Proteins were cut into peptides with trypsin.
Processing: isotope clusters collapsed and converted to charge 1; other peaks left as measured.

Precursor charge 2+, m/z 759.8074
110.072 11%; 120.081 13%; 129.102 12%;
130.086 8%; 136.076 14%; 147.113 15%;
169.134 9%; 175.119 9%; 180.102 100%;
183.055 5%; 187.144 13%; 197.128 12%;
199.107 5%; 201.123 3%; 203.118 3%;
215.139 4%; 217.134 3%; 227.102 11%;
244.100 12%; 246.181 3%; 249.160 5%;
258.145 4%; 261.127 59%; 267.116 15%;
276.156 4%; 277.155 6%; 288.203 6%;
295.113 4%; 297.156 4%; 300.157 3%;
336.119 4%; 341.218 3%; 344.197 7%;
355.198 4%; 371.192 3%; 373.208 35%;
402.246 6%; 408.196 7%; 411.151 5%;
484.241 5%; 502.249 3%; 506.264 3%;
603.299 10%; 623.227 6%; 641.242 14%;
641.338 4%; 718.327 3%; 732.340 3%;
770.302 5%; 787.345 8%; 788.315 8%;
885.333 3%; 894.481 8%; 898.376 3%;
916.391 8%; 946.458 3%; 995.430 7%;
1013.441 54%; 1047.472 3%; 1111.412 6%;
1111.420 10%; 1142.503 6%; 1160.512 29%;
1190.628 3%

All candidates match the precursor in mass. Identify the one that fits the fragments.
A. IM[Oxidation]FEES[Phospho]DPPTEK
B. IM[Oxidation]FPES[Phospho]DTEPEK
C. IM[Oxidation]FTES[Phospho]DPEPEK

Answer: B
Match counts for b and y ions: 5 for A, 10 for B and 7 for C.

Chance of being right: 0.99
Fragment assignments: 147.113 y1, 276.156 y2, 373.208 y3, 502.249 y4, 603.299 y5, 718.327 y6, 885.333 y7, 1111.420 y9, 261.127 b2, 408.196 b3, 129.102 y1-H2O, 130.086 y1-NH3, 258.145 y2-H2O, 355.198 y3-H2O, 484.241 y4-H2O, 787.345 y7-H3PO4, 916.391 y8-H3PO4, 1013.441 y9-H3PO4, 1160.512 y10-H3PO4, 197.128 b2-CH4SO, 344.197 b3-CH4SO, 199.107 internal PE-CO, 227.102 internal PE, 267.116 internal M[Oxidation]F-CO, 295.113 internal M[Oxidation]F, 120.081 immonium F